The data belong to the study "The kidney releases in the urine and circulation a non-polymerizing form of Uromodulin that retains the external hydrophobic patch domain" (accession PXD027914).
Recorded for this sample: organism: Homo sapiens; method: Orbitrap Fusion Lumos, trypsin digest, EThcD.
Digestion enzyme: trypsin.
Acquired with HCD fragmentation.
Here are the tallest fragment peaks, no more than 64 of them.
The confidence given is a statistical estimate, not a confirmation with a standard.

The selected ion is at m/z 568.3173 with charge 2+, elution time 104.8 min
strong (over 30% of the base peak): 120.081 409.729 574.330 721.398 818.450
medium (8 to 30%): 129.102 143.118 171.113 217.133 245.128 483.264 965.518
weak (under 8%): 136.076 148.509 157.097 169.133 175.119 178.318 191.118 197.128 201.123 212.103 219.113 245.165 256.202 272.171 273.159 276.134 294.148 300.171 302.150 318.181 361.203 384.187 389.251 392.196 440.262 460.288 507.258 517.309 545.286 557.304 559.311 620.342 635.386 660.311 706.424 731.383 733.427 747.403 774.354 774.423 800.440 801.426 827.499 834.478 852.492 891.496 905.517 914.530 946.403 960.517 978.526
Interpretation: GIFPFGGATLR
Match probability: 0.75
Also possible: GLFPFGGATLR 0.25
Marked peaks, taking the likeliest candidate:
- 175.119: y1
- 389.251: y3
- 460.288: y4
- 517.309: y5
- 574.330: y6
- 721.398: y7
- 361.203: y7²⁺
- 818.450: y8
- 409.729: y8²⁺
- 965.518: y9
- 483.264: y9²⁺
- 171.113: b2
- 318.181: b3
- 557.304: y6-NH3
- 800.440: y8-H2O
- 801.426: y8-NH3
- 300.171: b3-H2O
- 143.118: a2
- 559.311: p-H2O²⁺
- 217.133: int. FP-CO
- 245.128: int. FP
- 302.150: int. PFG
- 392.196: int. FPF
- 120.081: F immonium